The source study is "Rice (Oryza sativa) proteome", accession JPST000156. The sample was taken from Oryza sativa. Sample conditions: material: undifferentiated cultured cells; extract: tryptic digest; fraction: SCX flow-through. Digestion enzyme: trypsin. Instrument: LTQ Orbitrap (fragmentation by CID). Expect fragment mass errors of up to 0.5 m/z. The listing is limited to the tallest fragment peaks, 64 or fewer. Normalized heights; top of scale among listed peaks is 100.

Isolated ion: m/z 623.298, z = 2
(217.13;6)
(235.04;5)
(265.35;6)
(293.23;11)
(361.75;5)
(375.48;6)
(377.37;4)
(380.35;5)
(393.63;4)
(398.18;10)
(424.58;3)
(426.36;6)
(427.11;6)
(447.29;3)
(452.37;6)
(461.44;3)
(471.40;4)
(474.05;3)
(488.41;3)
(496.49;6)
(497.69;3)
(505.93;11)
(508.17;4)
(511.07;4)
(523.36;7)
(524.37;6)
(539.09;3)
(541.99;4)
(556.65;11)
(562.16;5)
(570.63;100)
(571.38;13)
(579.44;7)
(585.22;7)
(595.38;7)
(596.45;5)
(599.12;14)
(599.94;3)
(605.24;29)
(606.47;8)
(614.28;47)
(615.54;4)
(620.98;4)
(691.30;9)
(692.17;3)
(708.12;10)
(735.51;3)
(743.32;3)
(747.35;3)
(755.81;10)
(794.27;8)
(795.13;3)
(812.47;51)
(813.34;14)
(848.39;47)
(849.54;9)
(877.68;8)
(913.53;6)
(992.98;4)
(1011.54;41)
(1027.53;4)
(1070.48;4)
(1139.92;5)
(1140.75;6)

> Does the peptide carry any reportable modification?
Negative.

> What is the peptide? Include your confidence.
SNLHPWIYES (95%)

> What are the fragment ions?
217.13 y(2)-H2O, 235.04 y(2), 398.18 y(3), 452.37 b(4), 511.07 y(4), 570.63 b(9)++ or y(9)-H2O++, 614.28 precursor-H2O++, 735.51 b(6), 794.27 y(6), 795.13 y(6) iso1, 848.39 b(7), 849.54 b(7) iso1, 913.53 y(7)-H2O, 1011.54 b(8)

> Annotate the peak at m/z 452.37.
The peak at m/z 452.37 is assigned to b(4), which represents the first 4 residues (SNLH), charge 1+.

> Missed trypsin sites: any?
No.

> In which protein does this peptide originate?
Nucleoside diphosphate kinase 1 (NDKR, Q07661), residues 140 to 149; the same sequence is also encoded elsewhere (other genes: 1).